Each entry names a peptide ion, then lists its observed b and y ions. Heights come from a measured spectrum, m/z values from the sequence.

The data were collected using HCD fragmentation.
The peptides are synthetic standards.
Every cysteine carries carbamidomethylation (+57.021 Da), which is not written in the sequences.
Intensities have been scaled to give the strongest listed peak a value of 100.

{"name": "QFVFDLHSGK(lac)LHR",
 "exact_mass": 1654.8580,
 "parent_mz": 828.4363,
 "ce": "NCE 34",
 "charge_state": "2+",
 "Mz": [175.119,276.134,312.178,375.203,425.262,453.749,510.291,567.804,625.378,637.298,641.339,682.399,690.873,750.382,764.407,769.432,887.441,906.490,1019.574,1134.601,1281.670,1380.738],
 "ab": [61,50,14,27,14,21,14,9,6,5,14,31,10,6,3,97,4,100,73,60,83,39],
 "assignment": ["y1","b2","y2","b3","y3","y7^2","y8^2","y9^2","y4","b5","y10^2","y5","y11^2","b6","y12^2","y6","b7","y7","y8","y9","y10","y11"]}

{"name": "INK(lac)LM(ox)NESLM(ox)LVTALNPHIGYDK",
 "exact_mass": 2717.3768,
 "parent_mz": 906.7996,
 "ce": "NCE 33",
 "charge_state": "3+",
 "Mz": [147.113,228.134,262.140,428.250,482.225,509.747,541.334,595.309,639.807,688.370,732.367,829.420,931.455,943.463,1018.487,1056.547,1127.584,1131.571,1228.632,1278.607,1327.700,1440.785,1587.820],
 "ab": [20,24,10,83,39,6,12,25,16,12,34,88,18,41,19,34,40,6,100,19,39,15,8],
 "assignment": ["y1","b2","y2","b3","y4","b8^2","b4","y5","b10^2","b5","y6","y7","b7","y8","b8","y9","y10","b9","y11","b10","y12","y13","y14"]}

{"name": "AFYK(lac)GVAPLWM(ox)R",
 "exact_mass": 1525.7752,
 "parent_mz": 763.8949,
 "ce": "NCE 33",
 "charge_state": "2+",
 "Mz": [175.119,219.113,322.154,582.292,718.370,789.408,888.476,945.497,1145.614],
 "ab": [30,39,7,6,60,45,17,100,21],
 "assignment": ["y1","b2","y2","b4","y5","y6","y7","y8","y9"]}

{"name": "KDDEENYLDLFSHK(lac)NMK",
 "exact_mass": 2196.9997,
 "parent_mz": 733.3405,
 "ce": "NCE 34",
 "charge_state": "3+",
 "Mz": [147.113,244.129,278.153,359.156,365.189,392.196,408.705,447.677,482.239,488.199,538.781,592.312,617.241,729.371,731.284,816.403,894.348,963.472,1076.556,1122.459,1191.583,1235.543,1304.667,1467.730],
 "ab": [38,13,14,11,15,17,15,8,23,12,17,42,15,45,60,100,60,73,31,81,70,16,15,8],
 "assignment": ["y1","b2","y2","b3","y5^2","y3","y6^2","b7^2","y7^2","b4","y8^2","y4","b5","y5","b6","y6","b7","y7","y8","b9","y9","b10","y10","y11"]}

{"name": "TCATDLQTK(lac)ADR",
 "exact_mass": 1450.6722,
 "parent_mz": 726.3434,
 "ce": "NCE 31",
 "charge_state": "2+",
 "Mz": [175.119,290.146,361.183,395.706,452.248,560.286,561.299,581.774,662.347,790.405,903.489,1018.516,1091.504,1119.564,1190.601],
 "ab": [56,12,31,1,2,1,18,2,66,65,53,53,1,81,100],
 "assignment": ["y1","y2","y3","y6^2","y7^2","y9^2","y4","b10^2","y5","y6","y7","y8","b9","y9","y10"]}

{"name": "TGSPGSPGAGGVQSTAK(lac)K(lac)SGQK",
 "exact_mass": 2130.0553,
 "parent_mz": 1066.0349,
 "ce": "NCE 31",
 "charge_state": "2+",
 "Mz": [147.113,159.076,246.108,275.171,332.193,343.161,400.183,419.225,487.215,619.341,712.326,819.457,822.931,866.447,890.494,894.958,943.484,987.000,1053.496,1078.574,1206.632,1305.701,1312.613,1362.722,1419.744,1490.781,1512.729,1547.802,1644.855,1712.845],
 "ab": [6,3,2,3,15,8,7,27,8,13,5,13,100,18,11,6,97,15,6,10,23,4,4,2,26,3,1,1,38,1],
 "assignment": ["y1","b2","b3","y2","y3","b4","b5","y4","b6","y5","b9","y6","y16^2","y17^2","y7","y18^2","y19^2","y20^2","b13","y9","y10","y11","b16","y12","y13","y14","b17","y15","y16","b18"]}

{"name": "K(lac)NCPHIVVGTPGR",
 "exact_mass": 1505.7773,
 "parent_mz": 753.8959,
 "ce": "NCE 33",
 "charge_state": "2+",
 "Mz": [175.119,315.166,329.193,430.241,468.275,487.262,516.801,586.331,653.838,685.399,798.483,935.542,1032.595,1077.551],
 "ab": [9,40,28,7,23,46,16,45,1,84,41,23,100,16],
 "assignment": ["y1","b2","y3","y4","y9^2","y5","y10^2","y6","y12^2","y7","y8","y9","y10","b9"]}

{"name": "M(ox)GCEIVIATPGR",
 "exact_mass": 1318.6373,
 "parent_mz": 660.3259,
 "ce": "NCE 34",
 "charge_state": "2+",
 "Mz": [175.119,329.193,501.278,614.362,713.430,826.515,955.557],
 "ab": [100,15,38,55,54,21,30],
 "assignment": ["y1","y3","y5","y6","y7","y8","y9"]}

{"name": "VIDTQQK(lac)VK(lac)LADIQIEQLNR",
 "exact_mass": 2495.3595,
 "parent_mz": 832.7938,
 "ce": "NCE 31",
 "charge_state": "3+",
 "Mz": [175.119,213.160,265.656,289.162,328.187,386.719,402.246,429.234,443.237,492.772,507.291,530.305,557.293,592.830,649.372,659.347,684.890,685.352,742.404,772.431,862.975,885.468,900.490,919.517,970.544,984.536,1013.574,1104.610,1128.601,1184.652,1199.638,1312.722,1483.800,1512.838],
 "ab": [44,39,2,36,21,2,21,20,6,2,5,63,9,22,3,100,3,19,11,88,7,38,96,3,1,64,41,1,55,29,52,13,1,7],
 "assignment": ["y1","b2","y4^2","y2","b3","y6^2","y3","b4","b7^2","b8^2","y8^2","y4","b5","b9^2","b10^2","y5","b11^2","b6","b12^2","y6","b14^2","b7","y7","b15^2","y15^2","b8","y8","b18^2","y9","b9","y10","y11","b12","y12"]}

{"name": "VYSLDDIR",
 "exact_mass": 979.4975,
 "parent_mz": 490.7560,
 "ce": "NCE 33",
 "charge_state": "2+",
 "Mz": [175.119,263.139,288.203,350.171,403.230,518.257,631.341,718.373,881.436],
 "ab": [12,13,78,3,13,10,12,100,28],
 "assignment": ["y1","b2","y2","b3","y3","y4","y5","y6","y7"]}

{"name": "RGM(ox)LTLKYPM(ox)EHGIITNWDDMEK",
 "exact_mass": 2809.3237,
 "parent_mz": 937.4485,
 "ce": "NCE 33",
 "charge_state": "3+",
 "Mz": [147.113,276.155,407.196,522.223,637.250,729.838,794.359,823.329,937.372,1038.420,1458.668,1587.711],
 "ab": [70,55,81,100,47,63,50,40,36,81,88,36],
 "assignment": ["y1","y2","y3","y4","y5","y12^2","y13^2","y6","y7","y8","y12","y13"]}

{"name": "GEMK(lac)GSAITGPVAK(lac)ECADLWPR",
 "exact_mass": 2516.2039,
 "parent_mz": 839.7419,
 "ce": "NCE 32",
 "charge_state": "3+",
 "Mz": [175.119,187.071,272.172,286.171,379.203,458.251,518.228,551.266,571.335,686.362,733.319,785.888,846.403,892.954,917.430,947.450,971.988,1004.472,1101.525,1200.593,1271.630,1471.746,1570.768],
 "ab": [53,10,100,1,3,44,5,1,22,20,8,22,21,1,1,6,5,7,2,2,2,2,2],
 "assignment": ["y1","b2","y2","y4^2","y6^2","y3","b4","b11^2","y4","y5","b7","y13^2","b8","y15^2","y7","b9","y17^2","b10","b11","b12","b13","b14","y13"]}

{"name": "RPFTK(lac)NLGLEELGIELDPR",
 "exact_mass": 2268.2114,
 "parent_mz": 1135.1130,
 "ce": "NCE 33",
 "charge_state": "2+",
 "Mz": [175.119,254.161,272.172,401.230,500.283,502.277,614.838,629.325,679.359,702.393,735.901,764.412,799.431,816.436,912.515,929.520,986.542,1041.557,1099.626,1170.600,1228.668,1283.684,1340.706,1357.711,1453.790,1470.795,1527.817,1567.833,1640.901,1769.943,1883.027,1998.054],
 "ab": [8,3,100,1,1,1,1,1,1,1,1,1,1,1,1,1,1,1,1,1,1,1,1,2,1,1,1,1,1,1,1,21],
 "assignment": ["y1","b2","y2","b3","y4","b4","b10^2","y5","b11^2","b5","b12^2","b13^2","y7","b6","y8","b7","b8","y9","b9","y10","b10","y11","y12","b11","y13","b12","b13","y14","b14","b15","b16","b17"]}

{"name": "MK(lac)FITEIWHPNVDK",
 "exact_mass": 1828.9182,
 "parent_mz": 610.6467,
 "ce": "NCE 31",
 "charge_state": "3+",
 "Mz": [147.113,262.140,286.656,332.164,355.185,361.208,448.225,468.249,475.251,479.232,504.767,569.288,572.304,619.812,629.818,676.354,693.364,709.363,735.366,749.888,822.407,849.946,895.442,1008.526,1121.570,1137.569,1238.616,1351.700],
 "ab": [44,24,1,79,15,8,14,1,19,28,12,2,100,36,1,18,2,36,1,10,3,8,31,14,1,11,27,3],
 "assignment": ["y1","y2","y5^2","b2","y6^2","y3","y7^2","b7^2","y4","b3","y8^2","y9^2","y5","y10^2","b9^2","y11^2","b5","y6","b11^2","y12^2","b6","y13^2","y7","y8","b8","y9","y10","y11"]}